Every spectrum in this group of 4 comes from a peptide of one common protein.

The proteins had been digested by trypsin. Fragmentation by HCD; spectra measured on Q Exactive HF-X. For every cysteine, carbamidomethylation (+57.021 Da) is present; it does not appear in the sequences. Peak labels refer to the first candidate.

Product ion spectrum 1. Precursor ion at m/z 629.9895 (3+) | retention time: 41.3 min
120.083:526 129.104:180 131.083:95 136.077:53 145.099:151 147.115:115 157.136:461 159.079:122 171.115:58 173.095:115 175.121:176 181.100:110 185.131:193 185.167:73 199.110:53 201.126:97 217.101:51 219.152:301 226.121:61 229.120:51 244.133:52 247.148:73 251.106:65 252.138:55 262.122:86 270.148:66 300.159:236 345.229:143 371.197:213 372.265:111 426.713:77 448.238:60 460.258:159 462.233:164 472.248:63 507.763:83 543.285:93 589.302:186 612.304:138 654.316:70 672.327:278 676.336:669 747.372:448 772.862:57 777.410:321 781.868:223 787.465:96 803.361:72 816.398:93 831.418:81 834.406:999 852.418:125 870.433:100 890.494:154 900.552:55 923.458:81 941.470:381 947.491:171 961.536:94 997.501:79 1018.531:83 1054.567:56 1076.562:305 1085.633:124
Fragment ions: 175.121 y1 +R, 345.229 y3 +AV, 460.258 y4 +D, 589.302 y5 +E, 676.336 y6 +S, 747.372 y7 +A, 834.406 y8 +S, 947.491 y9 +I, 1018.531 y10 +A, 244.133 b2 +DK, 472.248 b4 +DL, 543.285 b5 +A, 672.327 b6 +E, 870.433 b8 +PT, 941.470 b9 +A, 816.398 y8-H2O, 226.121 b2-H2O, 654.316 b6-H2O, 852.418 b8-H2O, 426.713 b8-H2O^2, 923.458 b9-H2O, 462.233 b9-H2O^2, 131.083 int(SA-CO), 145.099 int(TA-CO), 159.079 int(SA), 171.115 int(AV), 173.095 int(TA), 181.100 int(PT-H2O), 199.110 int(PT), 201.126 int(IS), 229.120 int(DL), 252.138 int(PTA-H2O), 270.148 int(PTA)
ID: DKDLAEPTAISASEDAVR (prob. 99%)
Likely co-fragmented peptide: AIDAITETAVEK, 2+, precursor 630.85. Ions: 147.115 y1, 185.131 b2, 300.159 b3, 371.197 b4, 777.410 y7, 890.494 y8, 961.536 y9, 1076.562 y10

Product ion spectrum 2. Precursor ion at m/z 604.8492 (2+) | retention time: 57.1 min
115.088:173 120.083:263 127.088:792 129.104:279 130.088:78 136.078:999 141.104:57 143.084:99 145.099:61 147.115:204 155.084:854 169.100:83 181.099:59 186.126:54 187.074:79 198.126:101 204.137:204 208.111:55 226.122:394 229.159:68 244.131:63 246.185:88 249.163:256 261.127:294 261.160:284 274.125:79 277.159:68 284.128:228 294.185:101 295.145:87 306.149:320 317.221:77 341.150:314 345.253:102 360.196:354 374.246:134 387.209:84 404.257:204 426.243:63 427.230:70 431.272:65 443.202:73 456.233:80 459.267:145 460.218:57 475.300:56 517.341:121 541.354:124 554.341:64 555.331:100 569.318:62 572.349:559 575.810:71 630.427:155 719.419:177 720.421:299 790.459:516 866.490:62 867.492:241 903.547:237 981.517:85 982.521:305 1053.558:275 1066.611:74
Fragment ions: 147.115 y1 +K, 204.137 y2 +G, 317.221 y3 +I, 404.257 y4 +S, 517.341 y5 +L, 630.427 y6 +L, 790.459 y7 +C, 903.547 y8 +L, 1066.611 y9 +Y, 143.084 b2 +AA, 306.149 b3 +Y, 129.104 y1-H2O, 130.088 y1-NH3, 186.126 y2-H2O, 115.088 a2, 387.209 int(LCL), 136.078 Imm-Y
ID: AAYLCLLSIGK (prob. 99%)

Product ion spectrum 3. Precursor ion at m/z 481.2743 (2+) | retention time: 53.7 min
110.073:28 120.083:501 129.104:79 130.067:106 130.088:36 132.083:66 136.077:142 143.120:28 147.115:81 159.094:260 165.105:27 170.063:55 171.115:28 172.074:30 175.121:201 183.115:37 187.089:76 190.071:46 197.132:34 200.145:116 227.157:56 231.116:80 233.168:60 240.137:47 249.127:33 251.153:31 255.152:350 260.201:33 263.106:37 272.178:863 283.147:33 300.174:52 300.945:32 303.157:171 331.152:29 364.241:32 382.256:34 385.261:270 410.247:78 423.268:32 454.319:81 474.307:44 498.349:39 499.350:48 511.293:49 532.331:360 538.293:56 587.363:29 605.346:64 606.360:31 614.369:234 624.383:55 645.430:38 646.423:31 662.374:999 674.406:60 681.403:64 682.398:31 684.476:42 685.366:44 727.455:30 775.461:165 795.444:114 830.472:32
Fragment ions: 175.121 y1 +R, 474.307 y4 +SLV, 605.346 y5 +M, 662.374 y6 +G, 775.461 y7 +I, 300.174 b2 +WI, 272.178 a2, 159.094 Imm-W
ID: WIGMSLVR (prob. 99%)

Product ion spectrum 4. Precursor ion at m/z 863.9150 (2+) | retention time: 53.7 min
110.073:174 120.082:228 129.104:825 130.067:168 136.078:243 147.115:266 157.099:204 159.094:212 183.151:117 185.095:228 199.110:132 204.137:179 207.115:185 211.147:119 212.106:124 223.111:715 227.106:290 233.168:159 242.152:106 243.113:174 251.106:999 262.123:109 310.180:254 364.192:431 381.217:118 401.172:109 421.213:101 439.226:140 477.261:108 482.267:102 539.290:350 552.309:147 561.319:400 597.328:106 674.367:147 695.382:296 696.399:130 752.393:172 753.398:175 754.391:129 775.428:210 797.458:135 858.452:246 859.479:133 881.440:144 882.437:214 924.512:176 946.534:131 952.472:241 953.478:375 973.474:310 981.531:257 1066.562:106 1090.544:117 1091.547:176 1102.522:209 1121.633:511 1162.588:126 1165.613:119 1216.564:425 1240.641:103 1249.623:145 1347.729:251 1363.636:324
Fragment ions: 147.115 y1 +K, 381.217 y3 +SF, 482.267 y4 +T, 539.290 y5 +G, 695.382 y7 +GV, 858.452 y8 +Y, 973.474 y9 +D, 1102.522 y10 +E, 1216.564 y11 +N, 1363.636 y12 +F, 251.106 b2 +SY, 364.192 b3 +L, 129.104 y1-H2O, 421.213 y8-NH3^2, 223.111 a2, 120.082 Imm-F, 136.078 Imm-Y
ID: SYLFNEDYGVGTSFK (prob. 99%)

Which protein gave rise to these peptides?
ATP-dependent helicase/nuclease subunit A (addA, A0AAW9JRN0, Carnobacterium maltaromaticum).

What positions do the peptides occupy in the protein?
DKDLAEPTAISASEDAVR (792-809), SYLFNEDYGVGTSFK (841-855), WIGMSLVR (939-946), AAYLCLLSIGK (1246-1256).

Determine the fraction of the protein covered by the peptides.
Covered: 52 of 1262 residues = 4%.